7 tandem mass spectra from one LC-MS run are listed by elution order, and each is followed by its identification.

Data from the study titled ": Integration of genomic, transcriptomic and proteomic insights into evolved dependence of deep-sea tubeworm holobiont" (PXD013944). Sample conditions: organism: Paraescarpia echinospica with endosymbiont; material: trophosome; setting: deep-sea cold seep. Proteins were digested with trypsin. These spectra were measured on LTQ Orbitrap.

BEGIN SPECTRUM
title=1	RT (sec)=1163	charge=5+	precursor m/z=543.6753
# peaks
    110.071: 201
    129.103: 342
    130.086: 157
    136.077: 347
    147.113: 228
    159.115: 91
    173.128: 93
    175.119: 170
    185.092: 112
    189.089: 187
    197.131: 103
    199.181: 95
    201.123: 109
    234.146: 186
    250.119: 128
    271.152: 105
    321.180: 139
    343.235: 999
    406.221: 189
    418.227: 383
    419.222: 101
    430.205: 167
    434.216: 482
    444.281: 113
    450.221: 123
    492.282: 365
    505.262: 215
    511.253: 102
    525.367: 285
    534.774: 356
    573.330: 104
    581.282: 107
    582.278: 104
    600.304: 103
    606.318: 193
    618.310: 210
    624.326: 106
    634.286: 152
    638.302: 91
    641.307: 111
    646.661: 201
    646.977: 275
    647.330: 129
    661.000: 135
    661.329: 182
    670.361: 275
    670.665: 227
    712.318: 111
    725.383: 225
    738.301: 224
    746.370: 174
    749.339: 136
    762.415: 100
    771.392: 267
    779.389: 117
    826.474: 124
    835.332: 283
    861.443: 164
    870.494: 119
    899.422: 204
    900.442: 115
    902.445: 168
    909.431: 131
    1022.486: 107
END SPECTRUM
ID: RNYPSQYLHYHRAGHGAVTSPSSK as its M+1 isotope - very strong
Cleavages seen: 12 of 23
Precursor neutral mass: 2713.340 Da (M+1 peak)
Annotated peaks:
imm. H 110.071
y1-H2O 129.103
y1-NH3 130.086
b2²⁺ 136.077
y1 147.113
y2 234.146
b2 271.152
y3 321.180
a3 406.221
y4 418.227
b3 434.216
y5 505.262
y6 606.318
b5 618.310
b6 746.370
b7 909.431
b8 1022.486

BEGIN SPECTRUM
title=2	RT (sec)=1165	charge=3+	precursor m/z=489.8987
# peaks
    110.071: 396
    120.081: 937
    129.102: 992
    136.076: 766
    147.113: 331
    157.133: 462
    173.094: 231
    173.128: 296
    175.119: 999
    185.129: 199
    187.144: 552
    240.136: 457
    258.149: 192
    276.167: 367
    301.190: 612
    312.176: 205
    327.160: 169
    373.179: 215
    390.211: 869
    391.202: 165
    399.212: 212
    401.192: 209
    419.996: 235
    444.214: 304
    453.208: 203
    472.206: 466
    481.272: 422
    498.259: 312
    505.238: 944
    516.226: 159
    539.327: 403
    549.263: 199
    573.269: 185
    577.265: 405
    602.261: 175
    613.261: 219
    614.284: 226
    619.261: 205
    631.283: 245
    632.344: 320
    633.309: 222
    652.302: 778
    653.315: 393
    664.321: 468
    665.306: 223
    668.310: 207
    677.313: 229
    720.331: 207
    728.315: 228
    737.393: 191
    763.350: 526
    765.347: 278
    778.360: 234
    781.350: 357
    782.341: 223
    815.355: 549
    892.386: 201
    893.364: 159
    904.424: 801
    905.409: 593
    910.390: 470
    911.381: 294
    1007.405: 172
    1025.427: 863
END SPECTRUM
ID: LAEKDEEFDNTR as its M+1 isotope - very strong
Cleavages seen: 11 of 11
Precursor neutral mass: 1466.674 Da (M+1 peak)
Annotated peaks:
imm. F 120.081
a2 157.133
y1 175.119
b2 185.129
y2 276.167
y3-NH3 373.179
y3 390.211
int. AEKD 444.214
y4 505.238
y9²⁺ 577.265
y5 652.302
y11²⁺ 677.313
y6-H2O 763.350
y6 781.350
y7-H2O 892.386
y7-NH3 893.364
y7 910.390
y8-H2O 1007.405
y8 1025.427

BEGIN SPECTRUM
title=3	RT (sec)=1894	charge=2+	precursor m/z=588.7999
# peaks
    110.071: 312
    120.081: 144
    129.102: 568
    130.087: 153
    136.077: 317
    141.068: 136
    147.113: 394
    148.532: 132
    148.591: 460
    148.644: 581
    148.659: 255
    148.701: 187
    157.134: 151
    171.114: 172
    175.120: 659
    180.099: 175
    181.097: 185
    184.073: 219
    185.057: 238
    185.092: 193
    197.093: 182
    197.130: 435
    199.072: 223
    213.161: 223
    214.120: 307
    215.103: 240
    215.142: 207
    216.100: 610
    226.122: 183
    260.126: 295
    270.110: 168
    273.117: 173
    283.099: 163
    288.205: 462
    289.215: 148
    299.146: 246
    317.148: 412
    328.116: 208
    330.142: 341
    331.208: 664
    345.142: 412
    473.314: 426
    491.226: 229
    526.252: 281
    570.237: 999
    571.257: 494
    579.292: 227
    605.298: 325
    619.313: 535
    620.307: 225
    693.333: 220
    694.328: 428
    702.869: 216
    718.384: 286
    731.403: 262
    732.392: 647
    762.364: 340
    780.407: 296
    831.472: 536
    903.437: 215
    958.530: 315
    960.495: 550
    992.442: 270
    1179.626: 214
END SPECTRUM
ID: SQEVISEDLR as its M+1 isotope - very strong
Cleavages seen: 6 of 9
Precursor neutral mass: 1175.585 Da (M+1 peak)
Annotated peaks:
y1 175.120
b2-NH3 199.072
b2 216.100
y2 288.205
a3 317.148
b3-NH3 328.116
b3 345.142
p-H2O²⁺ 579.292
y5 619.313
y6 732.392
y7 831.472
y8 960.495

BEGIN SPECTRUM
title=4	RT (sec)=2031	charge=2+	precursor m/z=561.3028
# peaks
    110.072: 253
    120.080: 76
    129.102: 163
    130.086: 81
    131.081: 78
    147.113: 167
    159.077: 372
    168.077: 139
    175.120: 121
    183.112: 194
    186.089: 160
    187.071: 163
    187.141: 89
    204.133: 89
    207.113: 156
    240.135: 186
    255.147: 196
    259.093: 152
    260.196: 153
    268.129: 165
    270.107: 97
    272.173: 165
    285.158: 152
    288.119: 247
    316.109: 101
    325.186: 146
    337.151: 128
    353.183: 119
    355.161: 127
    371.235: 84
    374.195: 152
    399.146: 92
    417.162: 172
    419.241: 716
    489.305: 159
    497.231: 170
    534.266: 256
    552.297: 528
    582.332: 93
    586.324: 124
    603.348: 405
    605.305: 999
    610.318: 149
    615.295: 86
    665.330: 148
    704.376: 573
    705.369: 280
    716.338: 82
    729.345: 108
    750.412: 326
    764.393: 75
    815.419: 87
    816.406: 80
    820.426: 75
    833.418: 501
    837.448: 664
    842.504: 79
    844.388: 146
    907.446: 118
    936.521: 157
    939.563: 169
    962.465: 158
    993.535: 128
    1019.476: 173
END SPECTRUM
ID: TGKEVADFPR as its M+2 isotope - strong
Cleavages seen: 8 of 9
Precursor neutral mass: 1120.591 Da (M+2 peak)
Annotated peaks:
imm. F 120.080
a2 131.081
b2 159.077
y1 175.120
y2-NH3 255.147
y2 272.173
y3 419.241
y4 534.266
b6 586.324
y5 605.305
y6 704.376
y7 833.418

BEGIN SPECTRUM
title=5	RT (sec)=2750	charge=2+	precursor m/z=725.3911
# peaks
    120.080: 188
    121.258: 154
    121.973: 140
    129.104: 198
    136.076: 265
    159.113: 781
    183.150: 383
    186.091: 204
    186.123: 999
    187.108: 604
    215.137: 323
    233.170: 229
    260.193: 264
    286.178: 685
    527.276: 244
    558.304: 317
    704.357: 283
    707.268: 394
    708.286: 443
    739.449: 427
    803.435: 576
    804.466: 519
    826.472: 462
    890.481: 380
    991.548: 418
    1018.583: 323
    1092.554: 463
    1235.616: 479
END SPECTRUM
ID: SVVATTSPAM(ox)DILK as its M+1 isotope - strong
Cleavages seen: 6 of 13
Precursor neutral mass: 1448.768 Da (M+1 peak)
Annotated peaks:
y1-H2O 129.104
a2 159.113
b2 187.108
y2 260.193
b3 286.178
y7 803.435
y8-CH4SO 826.472
y8 890.481
y10 1092.554

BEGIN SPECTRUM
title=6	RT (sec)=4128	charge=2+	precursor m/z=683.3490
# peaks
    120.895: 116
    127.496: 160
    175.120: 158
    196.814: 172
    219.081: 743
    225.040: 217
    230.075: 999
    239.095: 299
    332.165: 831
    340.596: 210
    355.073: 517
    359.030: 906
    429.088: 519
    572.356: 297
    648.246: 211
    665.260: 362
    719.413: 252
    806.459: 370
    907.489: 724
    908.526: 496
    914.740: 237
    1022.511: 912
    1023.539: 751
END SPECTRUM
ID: DNLDTSFVNAIR as its M+1 isotope - very strong
Cleavages seen: 7 of 11
Precursor neutral mass: 1364.683 Da (M+1 peak)
Annotated peaks:
y1 175.120
b2 230.075
y5 572.356
y6 719.413
y7 806.459
y8 907.489
y9 1022.511

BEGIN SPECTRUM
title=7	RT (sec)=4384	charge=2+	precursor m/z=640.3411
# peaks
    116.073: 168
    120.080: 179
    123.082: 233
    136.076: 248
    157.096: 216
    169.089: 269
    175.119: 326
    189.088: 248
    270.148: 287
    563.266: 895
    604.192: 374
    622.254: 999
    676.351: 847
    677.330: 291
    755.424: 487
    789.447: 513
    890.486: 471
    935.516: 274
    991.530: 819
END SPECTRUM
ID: STVTTLLGEMAR as its M+1 isotope - very strong
Cleavages seen: 6 of 11
Precursor neutral mass: 1278.668 Da (M+1 peak)
Annotated peaks:
y1 175.119
b2 189.088
b3-H2O 270.148
y5 563.266
y6 676.351
y8 890.486
y9 991.530